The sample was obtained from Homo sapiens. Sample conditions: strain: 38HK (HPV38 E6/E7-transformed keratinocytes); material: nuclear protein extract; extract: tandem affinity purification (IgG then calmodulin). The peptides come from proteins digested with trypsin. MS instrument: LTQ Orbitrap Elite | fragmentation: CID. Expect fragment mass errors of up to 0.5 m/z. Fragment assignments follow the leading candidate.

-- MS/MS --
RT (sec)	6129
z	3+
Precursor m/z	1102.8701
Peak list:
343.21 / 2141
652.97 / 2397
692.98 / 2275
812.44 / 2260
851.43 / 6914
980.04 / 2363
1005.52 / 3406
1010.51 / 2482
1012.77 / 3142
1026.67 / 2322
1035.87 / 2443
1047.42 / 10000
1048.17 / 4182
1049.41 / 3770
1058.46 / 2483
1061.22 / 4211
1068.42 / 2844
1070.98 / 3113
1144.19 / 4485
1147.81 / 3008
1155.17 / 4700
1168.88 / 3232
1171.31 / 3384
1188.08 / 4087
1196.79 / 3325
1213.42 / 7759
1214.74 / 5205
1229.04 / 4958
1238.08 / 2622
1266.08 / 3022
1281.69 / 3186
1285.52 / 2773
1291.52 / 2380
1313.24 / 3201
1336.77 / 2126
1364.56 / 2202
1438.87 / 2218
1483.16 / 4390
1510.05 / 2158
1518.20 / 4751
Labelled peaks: 1047.42: y_11; 652.97: y_13²⁺; 1483.16: b_28²⁺; 1518.20: b_29²⁺; 343.21: y_3 or y_7²⁺
Proposed sequence: [+43.0058]-SYPQGYLYQAPGSLALYSC[+57.0215]PAYGASALAAPR (prob. 35%)
Measured neutral mass: 3305.588 Da